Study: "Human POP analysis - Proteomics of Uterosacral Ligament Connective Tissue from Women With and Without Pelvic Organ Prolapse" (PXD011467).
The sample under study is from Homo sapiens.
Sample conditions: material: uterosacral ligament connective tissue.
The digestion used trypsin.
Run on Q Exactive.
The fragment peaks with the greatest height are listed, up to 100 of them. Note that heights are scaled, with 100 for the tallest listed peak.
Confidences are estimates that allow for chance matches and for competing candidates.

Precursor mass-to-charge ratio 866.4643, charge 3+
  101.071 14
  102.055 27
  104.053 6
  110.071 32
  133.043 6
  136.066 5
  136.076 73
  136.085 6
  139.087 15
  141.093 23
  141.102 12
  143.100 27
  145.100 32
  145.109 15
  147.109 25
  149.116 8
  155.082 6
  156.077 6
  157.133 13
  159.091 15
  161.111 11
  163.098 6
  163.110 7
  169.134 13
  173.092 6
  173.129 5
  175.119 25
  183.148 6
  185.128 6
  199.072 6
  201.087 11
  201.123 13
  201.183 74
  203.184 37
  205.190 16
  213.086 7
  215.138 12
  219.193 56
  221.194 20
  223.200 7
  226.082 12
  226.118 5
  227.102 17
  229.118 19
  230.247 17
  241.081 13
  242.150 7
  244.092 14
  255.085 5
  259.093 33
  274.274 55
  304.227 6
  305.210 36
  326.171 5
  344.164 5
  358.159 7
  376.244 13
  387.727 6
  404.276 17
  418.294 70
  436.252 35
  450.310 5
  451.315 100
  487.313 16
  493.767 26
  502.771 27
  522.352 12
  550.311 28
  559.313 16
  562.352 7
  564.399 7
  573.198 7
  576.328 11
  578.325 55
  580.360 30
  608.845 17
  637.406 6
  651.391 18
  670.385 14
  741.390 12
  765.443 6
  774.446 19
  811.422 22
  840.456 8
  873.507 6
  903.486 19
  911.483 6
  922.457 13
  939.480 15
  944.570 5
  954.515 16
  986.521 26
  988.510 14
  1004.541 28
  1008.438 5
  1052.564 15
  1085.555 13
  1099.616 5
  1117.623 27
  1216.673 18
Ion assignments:
- y(1), 451.32
- y(2), 580.36
- y(3), 651.39
- y(4), 811.42
- y(5), 939.48
- y(6), 1052.56
- b(1), 418.29
- b(2), 578.33
- b(4), 774.45
- b(5), 903.49
- b(6), 1004.54
- b(7), 1117.62
- b(8), 1216.67
- y(2)-H2O, 562.35
- y(5)-NH3, 922.46
- b(6)-H2O, 986.52
- b(7)-H2O, 1099.62
- internal PVE, 326.17
- internal VEE, 358.16
- imm Q, 101.07
- imm E, 102.06
- imm C(cam), 133.04
- cleaved tag, 305.21
Peptide: (+304.21)-IC(+57.02)PVETLVEEAIQC(+57.02)AEK(+304.21) (0.99)
Mass error: +0.3 ppm
Cleavages seen: 13 of 16
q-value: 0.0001
Source protein: Enoyl-CoA hydratase, mitochondrial (ECHS1, P30084)
Residues whose order the peaks leave open: P3-V4, E9-A11